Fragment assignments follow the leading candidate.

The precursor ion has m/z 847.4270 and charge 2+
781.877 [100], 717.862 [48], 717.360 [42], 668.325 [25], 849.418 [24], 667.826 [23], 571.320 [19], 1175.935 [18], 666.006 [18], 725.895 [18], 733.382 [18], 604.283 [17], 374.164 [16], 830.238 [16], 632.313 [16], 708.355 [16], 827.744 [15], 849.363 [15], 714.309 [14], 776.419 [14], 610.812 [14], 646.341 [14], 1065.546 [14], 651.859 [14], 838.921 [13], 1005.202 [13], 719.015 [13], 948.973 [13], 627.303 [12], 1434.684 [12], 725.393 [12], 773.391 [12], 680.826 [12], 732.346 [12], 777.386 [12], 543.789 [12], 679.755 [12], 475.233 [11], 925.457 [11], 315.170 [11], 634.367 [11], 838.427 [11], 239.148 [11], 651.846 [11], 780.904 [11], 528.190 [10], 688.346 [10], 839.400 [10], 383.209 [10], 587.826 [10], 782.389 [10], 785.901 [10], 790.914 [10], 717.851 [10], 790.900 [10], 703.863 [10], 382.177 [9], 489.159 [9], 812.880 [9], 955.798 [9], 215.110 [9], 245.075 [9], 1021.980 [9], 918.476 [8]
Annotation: {"475.233": "y4", "604.283": "y5", "587.826": "y9^2+", "651.859": "y10^2+", "725.393": "y11^2+", "245.075": "b2", "667.826": "b10^2+", "717.360": "b11^2+", "781.877": "b12^2+", "780.904": "y12-H2O^2+", "708.355": "b11-H2O^2+", "838.427": "p-H2O^2+", "838.921": "p-NH3^2+", "668.325": "b10^2+ iso1", "717.862": "b11^2+ iso1", "725.895": "y11^2+ iso1"}
Matches:
- DEFQKKWKEDVEL (confidence 0.99)
Modified residues: none; Molecular formula: C77H116N18O25; Calculated monoisotopic mass: 1692.8359 Da; Precursor error: +2.1 ppm; Bond coverage: 8 of 12; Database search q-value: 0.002; Protein match: Apolipoprotein A-I (Apoa1, Q00623); Protein positions: 125-137; Organism: Mus musculus; Observed mass: 1692.839 Da; Order not shown by the fragments: D1-E2, K5-K8

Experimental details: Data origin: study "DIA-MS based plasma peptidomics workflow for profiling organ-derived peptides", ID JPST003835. Derived from Mus musculus. Experimental condition: material: plasma; extract: endogenous peptide extract. The workflow contained no protease digestion step. The mass spectrometer used for acquisition was timsTOF HT.